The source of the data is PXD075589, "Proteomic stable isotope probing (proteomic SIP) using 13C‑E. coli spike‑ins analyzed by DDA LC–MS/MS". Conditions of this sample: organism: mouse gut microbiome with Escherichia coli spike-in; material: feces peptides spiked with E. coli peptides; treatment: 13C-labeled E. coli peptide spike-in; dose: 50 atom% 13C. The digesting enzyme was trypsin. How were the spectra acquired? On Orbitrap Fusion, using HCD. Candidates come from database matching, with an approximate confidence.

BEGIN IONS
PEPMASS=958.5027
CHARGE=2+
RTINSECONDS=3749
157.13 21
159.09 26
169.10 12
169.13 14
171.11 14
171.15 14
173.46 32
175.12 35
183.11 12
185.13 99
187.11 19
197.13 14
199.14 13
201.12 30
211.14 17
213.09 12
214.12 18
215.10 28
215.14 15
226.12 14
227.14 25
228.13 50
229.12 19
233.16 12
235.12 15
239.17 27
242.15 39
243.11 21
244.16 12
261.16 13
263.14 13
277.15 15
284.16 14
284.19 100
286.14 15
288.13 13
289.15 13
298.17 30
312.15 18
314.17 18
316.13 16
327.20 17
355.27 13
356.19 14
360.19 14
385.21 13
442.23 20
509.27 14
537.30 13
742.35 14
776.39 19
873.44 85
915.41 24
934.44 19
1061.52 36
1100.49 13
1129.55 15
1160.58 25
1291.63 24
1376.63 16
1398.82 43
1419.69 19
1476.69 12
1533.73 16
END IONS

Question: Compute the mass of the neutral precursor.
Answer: The expression (m/z − 1.00728) × 2 evaluates to 1914.991 Da.

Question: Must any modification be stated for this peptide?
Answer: Modifications to report: none.

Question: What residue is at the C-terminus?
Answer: That is leucine or isoleucine (L/I).

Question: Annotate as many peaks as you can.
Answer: 776.39 (y7), 873.44 (y8), 1061.52 (y10), 1160.58 (y11), 1291.63 (y12), 1419.69 (y14), 1533.73 (y15), 185.13 (b2), 284.19 (b3), 537.30 (b6-NH3), 157.13 (a2), 243.11 (internal NGA), 286.14 (internal STP), 385.21 (internal VSTP)

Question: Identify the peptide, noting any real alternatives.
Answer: LAVVNGAMVSTPHYSSGLL
Confidence in the match: 99%